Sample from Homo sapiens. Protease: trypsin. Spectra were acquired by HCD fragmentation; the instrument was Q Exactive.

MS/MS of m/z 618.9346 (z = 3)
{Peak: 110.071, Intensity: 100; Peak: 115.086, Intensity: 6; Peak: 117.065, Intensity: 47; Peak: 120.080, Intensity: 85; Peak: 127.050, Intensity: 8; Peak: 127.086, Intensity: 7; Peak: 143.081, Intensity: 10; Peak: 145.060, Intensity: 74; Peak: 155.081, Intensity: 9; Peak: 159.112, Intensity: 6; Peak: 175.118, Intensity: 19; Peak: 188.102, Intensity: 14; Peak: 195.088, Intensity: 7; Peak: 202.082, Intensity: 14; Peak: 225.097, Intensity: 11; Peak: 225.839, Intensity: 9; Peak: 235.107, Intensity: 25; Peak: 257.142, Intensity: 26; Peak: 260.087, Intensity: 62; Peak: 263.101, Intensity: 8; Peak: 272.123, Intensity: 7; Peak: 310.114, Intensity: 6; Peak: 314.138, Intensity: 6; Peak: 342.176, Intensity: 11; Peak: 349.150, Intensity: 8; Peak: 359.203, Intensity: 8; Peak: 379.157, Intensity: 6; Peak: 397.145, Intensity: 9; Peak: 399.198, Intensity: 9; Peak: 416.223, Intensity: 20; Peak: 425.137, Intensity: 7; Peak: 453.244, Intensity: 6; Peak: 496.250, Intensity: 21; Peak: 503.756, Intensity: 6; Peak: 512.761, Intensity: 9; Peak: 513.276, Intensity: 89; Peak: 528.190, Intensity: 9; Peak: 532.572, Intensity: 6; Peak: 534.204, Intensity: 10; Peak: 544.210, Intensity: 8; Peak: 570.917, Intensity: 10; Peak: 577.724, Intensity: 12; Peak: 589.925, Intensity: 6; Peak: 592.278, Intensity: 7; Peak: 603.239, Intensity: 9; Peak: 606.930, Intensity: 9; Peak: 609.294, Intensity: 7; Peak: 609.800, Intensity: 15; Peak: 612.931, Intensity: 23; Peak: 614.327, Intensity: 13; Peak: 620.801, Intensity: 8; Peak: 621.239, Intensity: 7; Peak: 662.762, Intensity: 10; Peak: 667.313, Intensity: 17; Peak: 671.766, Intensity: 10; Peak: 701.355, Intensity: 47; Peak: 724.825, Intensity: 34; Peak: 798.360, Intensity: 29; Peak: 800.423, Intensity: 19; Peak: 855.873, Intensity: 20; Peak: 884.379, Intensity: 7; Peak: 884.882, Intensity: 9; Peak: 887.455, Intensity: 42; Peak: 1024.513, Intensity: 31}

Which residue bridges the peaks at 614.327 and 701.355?
Subtraction gives 87.028, which matches the residue mass of serine (S) (87.032).

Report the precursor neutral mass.
Applying (m/z − 1.00728) × 3 yields 1853.782 Da.

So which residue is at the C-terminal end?
R, that is, arginine.

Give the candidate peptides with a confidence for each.
#1 SGDFDDGHHSVSTPGPSR	0.99

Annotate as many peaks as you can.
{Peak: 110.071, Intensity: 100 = Imm-H; Peak: 115.086, Intensity: 6 = ?; Peak: 117.065, Intensity: 47 = a(2); Peak: 120.080, Intensity: 85 = Imm-F; Peak: 127.050, Intensity: 8 = b(2)-H2O; Peak: 127.086, Intensity: 7 = int. PG-CO; Peak: 143.081, Intensity: 10 = ?; Peak: 145.060, Intensity: 74 = b(2); Peak: 155.081, Intensity: 9 = int. PG; Peak: 159.112, Intensity: 6 = ?; Peak: 175.118, Intensity: 19 = y(1); Peak: 188.102, Intensity: 14 = ?; Peak: 195.088, Intensity: 7 = int. GH; Peak: 202.082, Intensity: 14 = ?; Peak: 225.097, Intensity: 11 = int. HS; Peak: 225.839, Intensity: 9 = ?; Peak: 235.107, Intensity: 25 = int. DF-CO; Peak: 257.142, Intensity: 26 = y(5)²⁺; Peak: 260.087, Intensity: 62 = b(3); Peak: 263.101, Intensity: 8 = int. DF; Peak: 272.123, Intensity: 7 = ?; Peak: 310.114, Intensity: 6 = int. DGH; Peak: 314.138, Intensity: 6 = ?; Peak: 342.176, Intensity: 11 = y(3)-NH3; Peak: 349.150, Intensity: 8 = ?; Peak: 359.203, Intensity: 8 = y(3); Peak: 379.157, Intensity: 6 = ?; Peak: 397.145, Intensity: 9 = ?; Peak: 399.198, Intensity: 9 = y(4)-NH3; Peak: 416.223, Intensity: 20 = y(4); Peak: 425.137, Intensity: 7 = int. DDGH; Peak: 453.244, Intensity: 6 = ?; Peak: 496.250, Intensity: 21 = y(5)-NH3; Peak: 503.756, Intensity: 6 = y(10)-H2O²⁺; Peak: 512.761, Intensity: 9 = y(10)²⁺; Peak: 513.276, Intensity: 89 = y(5); Peak: 528.190, Intensity: 9 = b(10)²⁺; Peak: 532.572, Intensity: 6 = y(15)³⁺; Peak: 534.204, Intensity: 10 = ?; Peak: 544.210, Intensity: 8 = ?; Peak: 570.917, Intensity: 10 = y(16)³⁺; Peak: 577.724, Intensity: 12 = b(11)²⁺; Peak: 589.925, Intensity: 6 = y(17)³⁺; Peak: 592.278, Intensity: 7 = ?; Peak: 603.239, Intensity: 9 = ?; Peak: 606.930, Intensity: 9 = ?; Peak: 609.294, Intensity: 7 = ?; Peak: 609.800, Intensity: 15 = y(12)²⁺; Peak: 612.931, Intensity: 23 = p-H2O³⁺; Peak: 614.327, Intensity: 13 = y(6); Peak: 620.801, Intensity: 8 = ?; Peak: 621.239, Intensity: 7 = b(12)²⁺; Peak: 662.762, Intensity: 10 = b(13)-H2O²⁺; Peak: 667.313, Intensity: 17 = y(13)²⁺; Peak: 671.766, Intensity: 10 = b(13)²⁺; Peak: 701.355, Intensity: 47 = y(7); Peak: 724.825, Intensity: 34 = y(14)²⁺; Peak: 798.360, Intensity: 29 = y(15)²⁺; Peak: 800.423, Intensity: 19 = y(8); Peak: 855.873, Intensity: 20 = y(16)²⁺; Peak: 884.379, Intensity: 7 = y(17)²⁺; Peak: 884.882, Intensity: 9 = y(17)²⁺ isotope; Peak: 887.455, Intensity: 42 = y(9); Peak: 1024.513, Intensity: 31 = y(10)}